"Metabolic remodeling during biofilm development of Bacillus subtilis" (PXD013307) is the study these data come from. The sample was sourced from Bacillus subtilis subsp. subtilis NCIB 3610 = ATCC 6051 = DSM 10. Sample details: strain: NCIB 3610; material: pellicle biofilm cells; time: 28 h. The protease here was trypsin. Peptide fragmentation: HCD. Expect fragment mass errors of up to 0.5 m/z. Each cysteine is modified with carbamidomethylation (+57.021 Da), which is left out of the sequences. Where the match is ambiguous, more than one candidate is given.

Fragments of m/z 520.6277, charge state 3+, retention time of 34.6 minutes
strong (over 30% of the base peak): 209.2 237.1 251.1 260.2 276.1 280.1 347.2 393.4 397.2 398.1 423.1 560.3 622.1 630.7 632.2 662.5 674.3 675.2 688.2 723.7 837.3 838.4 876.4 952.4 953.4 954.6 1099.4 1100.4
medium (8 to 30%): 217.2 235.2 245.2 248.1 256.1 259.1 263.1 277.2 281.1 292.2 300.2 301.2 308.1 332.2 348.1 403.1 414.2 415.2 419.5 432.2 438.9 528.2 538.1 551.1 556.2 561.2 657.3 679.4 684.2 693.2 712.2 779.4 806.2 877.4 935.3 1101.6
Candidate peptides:
1. HVGVYKPFLSGISR, near certain
Modifications: none | Elemental formula: C73H114N20O18 | Mass error: -0.5 ppm | From protein: ATP-dependent dethiobiotin synthetase BioD (bioD, P53558) | Organism: Bacillus subtilis | Measured neutral mass: 1558.861 Da | Residues the ladder does not order: Y5-K6, G11-R14
Fragment annotation: 876.4 is y8, 260.2 is y5²⁺, 209.2 is a2, 423.1 is y11³⁺, 662.5 is y12²⁺, 237.1 is b2, 632.2 is y6, 393.4 is b4, 779.4 is y7, 415.2 is y4-NH3, 877.4 is y8+i, 438.9 is y8²⁺, 245.2 is y2-NH3, 432.2 is y4, 556.2 is b5 or b10-H2O²⁺, 712.2 is y13²⁺, 684.2 is b6, 414.2 is y4-H2O